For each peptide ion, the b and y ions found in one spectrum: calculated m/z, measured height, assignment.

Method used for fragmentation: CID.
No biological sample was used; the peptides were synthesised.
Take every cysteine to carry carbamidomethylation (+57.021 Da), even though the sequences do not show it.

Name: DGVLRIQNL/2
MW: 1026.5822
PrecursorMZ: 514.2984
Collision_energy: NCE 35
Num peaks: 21
173.056 4 b2
246.145 38 y2
271.158 8 b5^2
272.124 30 b3
322.198 1 y5^2
374.203 18 y3
378.740 3 y6^2
385.208 13 b4
391.730 10 b7^2
428.274 13 y7^2
448.751 64 b8^2
456.785 23 y8^2
487.287 33 y4
541.309 27 b5
643.389 33 y5
654.393 35 b6
756.473 65 y6
782.452 100 b7
855.541 1 y7
896.495 20 b8
912.562 1 y8

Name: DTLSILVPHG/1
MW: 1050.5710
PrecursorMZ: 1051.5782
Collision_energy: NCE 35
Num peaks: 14
310.151 5 y3
330.166 1 b3
409.219 2 y4
417.198 2 b4
522.303 3 y5
530.282 3 b5
635.388 2 y6
643.366 13 b6
722.420 2 y7
742.435 16 b7
835.504 5 y8
839.487 3 b8
936.551 12 y9
976.546 100 b9

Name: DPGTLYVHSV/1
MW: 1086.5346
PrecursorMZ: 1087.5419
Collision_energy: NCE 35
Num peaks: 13
342.177 2 y3
371.156 1 b4
441.246 1 y4
484.240 1 b5
604.309 2 y5
647.304 3 b6
717.393 1 y6
746.372 12 b7
818.441 1 y7
875.462 16 y8
883.431 13 b8
970.463 16 b9
972.515 100 y9

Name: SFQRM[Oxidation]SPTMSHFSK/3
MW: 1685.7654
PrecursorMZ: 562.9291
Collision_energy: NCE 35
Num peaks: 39
191.110 1 y3^2
234.145 7 y2
235.108 12 b2
259.640 2 y4^2
260.137 4 b4^2
303.156 3 y5^2
333.655 2 b5^2
363.166 6 b3
368.676 9 y6^2
377.171 7 b6^2
381.213 10 y3
419.200 2 y7^2
425.697 3 b7^2
467.726 31 y8^2
476.221 9 b8^2
511.242 5 y9^2
518.272 13 y4
519.267 15 b4
541.742 100 b9^2
584.760 2 y10^2
585.258 3 b10^2
605.304 28 y5
653.787 21 b11^2
662.810 17 y11^2
666.303 5 b5
726.840 80 y12^2
727.321 80 b12^2
736.345 31 y6
753.335 28 b6
770.837 11 b13^2
800.374 2 y13^2
837.392 16 y7
850.388 2 b7
934.445 17 y8
951.435 4 b8
1021.477 2 y9
1082.476 2 b9
1169.508 1 b10
1306.567 1 b11